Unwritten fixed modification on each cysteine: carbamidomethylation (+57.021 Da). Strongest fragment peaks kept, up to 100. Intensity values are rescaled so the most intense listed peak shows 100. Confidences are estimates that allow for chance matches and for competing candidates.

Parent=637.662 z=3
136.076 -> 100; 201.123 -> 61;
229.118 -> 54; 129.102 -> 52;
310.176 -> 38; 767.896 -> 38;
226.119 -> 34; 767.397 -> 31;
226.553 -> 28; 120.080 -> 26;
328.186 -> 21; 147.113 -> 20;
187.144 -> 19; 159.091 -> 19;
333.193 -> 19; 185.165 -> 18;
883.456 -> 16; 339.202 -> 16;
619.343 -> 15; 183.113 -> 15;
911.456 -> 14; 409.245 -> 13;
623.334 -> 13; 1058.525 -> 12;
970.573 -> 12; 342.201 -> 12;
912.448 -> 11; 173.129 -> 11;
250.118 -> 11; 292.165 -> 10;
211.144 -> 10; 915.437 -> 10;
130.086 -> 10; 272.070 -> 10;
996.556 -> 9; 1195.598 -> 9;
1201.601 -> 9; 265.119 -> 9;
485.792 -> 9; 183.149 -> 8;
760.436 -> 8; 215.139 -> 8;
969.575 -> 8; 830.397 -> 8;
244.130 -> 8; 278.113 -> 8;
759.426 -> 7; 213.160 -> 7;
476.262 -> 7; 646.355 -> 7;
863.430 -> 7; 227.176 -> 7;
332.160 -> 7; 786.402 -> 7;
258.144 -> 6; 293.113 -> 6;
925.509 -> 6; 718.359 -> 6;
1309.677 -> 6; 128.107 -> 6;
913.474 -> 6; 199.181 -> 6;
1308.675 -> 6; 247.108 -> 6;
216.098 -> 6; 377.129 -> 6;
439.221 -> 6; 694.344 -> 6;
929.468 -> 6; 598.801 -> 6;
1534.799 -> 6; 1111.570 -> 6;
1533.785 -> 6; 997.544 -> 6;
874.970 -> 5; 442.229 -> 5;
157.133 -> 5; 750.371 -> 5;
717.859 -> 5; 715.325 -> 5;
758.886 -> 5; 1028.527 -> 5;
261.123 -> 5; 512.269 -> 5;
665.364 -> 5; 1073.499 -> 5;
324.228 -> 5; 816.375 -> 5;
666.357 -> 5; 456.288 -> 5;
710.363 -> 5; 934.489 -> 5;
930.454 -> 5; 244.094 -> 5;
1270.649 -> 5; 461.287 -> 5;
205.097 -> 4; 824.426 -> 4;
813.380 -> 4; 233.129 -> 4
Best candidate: VTLYHWDLPYALYEK
Match probability: 0.98
Close rivals: none found
PTMs: none
Formula: C94H131N19O24
Monoisotopic mass: 1909.9614 Da
Explained intensity: 32%
Backbone bonds with an ion: 9 of 14
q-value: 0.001
Organism: Fervidobacterium pennivorans
Residues whose order the peaks leave open: V1-T2, L3-Y4, H5-W6, A11-L12, Y13-E14
Fragment annotation:
- 129.102: y1-H2O
- 130.086: y1-NH3
- 136.076: immonium Y
- 147.113: y1
- 159.091: immonium W
- 173.129: a2
- 183.113: b2-H2O
- 201.123: b2
- 258.144: y2-H2O
- 332.160: int. PYA
- 439.221: y3
- 442.229: y7 2+
- 623.334: y5
- 717.859: y11 2+
- 718.359: y11 2+ isotope
- 786.402: y6
- 883.456: y7
- 915.437: b7
- 996.556: y8
- 1028.527: b8
- 1111.570: y9

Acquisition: Taxonomy: Fervidobacterium pennivorans DSM 9078. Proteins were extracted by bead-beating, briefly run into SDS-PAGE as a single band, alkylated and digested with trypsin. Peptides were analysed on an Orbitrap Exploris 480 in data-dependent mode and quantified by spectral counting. The protease here was trypsin. What were the spectra measured on? Orbitrap Exploris 480.